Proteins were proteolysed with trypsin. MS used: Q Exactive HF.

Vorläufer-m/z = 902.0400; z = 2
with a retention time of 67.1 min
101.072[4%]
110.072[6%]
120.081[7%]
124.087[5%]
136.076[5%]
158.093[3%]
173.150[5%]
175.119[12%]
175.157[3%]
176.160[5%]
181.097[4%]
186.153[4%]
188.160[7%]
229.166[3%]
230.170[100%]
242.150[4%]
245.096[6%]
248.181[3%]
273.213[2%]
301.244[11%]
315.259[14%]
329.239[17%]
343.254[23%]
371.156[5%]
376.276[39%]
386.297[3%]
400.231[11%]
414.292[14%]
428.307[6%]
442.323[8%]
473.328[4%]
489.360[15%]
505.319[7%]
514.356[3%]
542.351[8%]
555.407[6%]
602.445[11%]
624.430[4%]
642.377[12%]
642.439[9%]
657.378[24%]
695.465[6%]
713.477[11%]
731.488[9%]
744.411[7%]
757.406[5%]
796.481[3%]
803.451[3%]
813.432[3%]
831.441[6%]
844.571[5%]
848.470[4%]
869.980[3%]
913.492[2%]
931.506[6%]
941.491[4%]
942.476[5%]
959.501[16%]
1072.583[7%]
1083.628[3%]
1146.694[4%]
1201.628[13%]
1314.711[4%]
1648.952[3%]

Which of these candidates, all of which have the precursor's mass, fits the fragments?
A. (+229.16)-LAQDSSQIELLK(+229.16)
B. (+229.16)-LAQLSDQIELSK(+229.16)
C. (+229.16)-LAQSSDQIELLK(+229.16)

Candidate A. Matched b and y ions per candidate: 16 for A, 4 for B and 13 for C.

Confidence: very high, 99%
Annotated peaks: 101.072 -> Q immonium, 230.170 -> cleaved tag, 242.150 -> internal QI, 315.259 -> a1+, 343.254 -> b1+, 376.276 -> y1+, 386.297 -> a2+, 414.292 -> b2+, 489.360 -> y2+, 514.356 -> a3+, 542.351 -> b3+, 602.445 -> y3+, 657.378 -> b4+, 713.477 -> y4-H2O+, 731.488 -> y4+, 744.411 -> b5+, 803.451 -> a6+, 813.432 -> b6-H2O+, 831.441 -> b6+, 844.571 -> y5+, 931.506 -> a7+, 941.491 -> b7-H2O+, 942.476 -> b7-NH3+, 959.501 -> b7+, 1072.583 -> b8+, 1146.694 -> y8+, 1201.628 -> b9+, 1314.711 -> b10+